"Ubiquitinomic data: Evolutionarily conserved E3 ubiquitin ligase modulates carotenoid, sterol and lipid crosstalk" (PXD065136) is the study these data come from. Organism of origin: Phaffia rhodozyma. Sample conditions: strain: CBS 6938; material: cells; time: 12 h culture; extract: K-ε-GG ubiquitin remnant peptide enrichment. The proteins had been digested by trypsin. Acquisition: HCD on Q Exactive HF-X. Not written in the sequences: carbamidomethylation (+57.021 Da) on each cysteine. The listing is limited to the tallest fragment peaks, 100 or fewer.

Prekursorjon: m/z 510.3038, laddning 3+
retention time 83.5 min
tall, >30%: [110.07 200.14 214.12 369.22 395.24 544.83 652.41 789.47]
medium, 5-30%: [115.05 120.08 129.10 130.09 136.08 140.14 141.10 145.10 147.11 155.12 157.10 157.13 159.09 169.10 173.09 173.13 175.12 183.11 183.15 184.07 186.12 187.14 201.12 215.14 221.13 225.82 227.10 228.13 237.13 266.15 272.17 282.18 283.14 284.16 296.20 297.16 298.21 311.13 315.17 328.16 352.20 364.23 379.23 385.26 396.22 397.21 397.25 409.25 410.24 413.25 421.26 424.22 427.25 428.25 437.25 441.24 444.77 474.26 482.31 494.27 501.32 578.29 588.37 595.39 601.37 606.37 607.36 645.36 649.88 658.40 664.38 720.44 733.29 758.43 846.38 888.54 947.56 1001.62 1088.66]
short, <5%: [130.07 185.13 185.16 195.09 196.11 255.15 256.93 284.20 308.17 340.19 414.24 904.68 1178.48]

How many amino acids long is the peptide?
The peptide has 15 residues.

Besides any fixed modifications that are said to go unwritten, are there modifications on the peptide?
The answer is no.

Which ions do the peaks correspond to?
175.12  y1
272.17  y2
369.22  y3
482.31  y4
595.39  y5
652.41  y6
789.47  y7
395.24  y7²⁺
888.54  y8
444.77  y8²⁺
1001.62  y9
501.32  y9²⁺
1088.66  y10
544.83  y10²⁺
601.37  y11²⁺
658.40  y12²⁺
115.05  b2
214.12  b3
328.16  b4
441.24  b5
255.15  y2-NH3
352.20  y3-NH3
649.88  y12-NH3²⁺
196.11  b3-H2O
311.13  b4-NH3
424.22  b5-NH3
186.12  a3
413.25  a5
129.10  internal-GV-CO
157.10  internal-GV
173.13  internal-IS-CO
183.11  internal-IS-H2O
195.09  internal-HG
200.14  internal-NI-CO
201.12  internal-IS
228.13  internal-NI
237.13  internal-VH
284.20  internal-GLL
297.16  internal-NIS-H2O
308.17  internal-HGL
315.17  internal-NIS
414.24  internal-VNIS
421.26  internal-HGLL
428.25  internal-NISI
437.25  internal-SIVH
110.07  H immonium

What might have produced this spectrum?
GGVNISIVHGLLPPR (high, 99%)

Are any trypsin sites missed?
The peptide contains none.

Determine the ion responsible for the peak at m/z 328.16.
m/z 328.16 is assigned as b4, that is, the first 4 residues (GGVN), charge 1+.

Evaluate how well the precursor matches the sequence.
The calculated value is m/z 510.3035, and the resulting error is +0.7 ppm.

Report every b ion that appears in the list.
b2, b3, b4 and b5.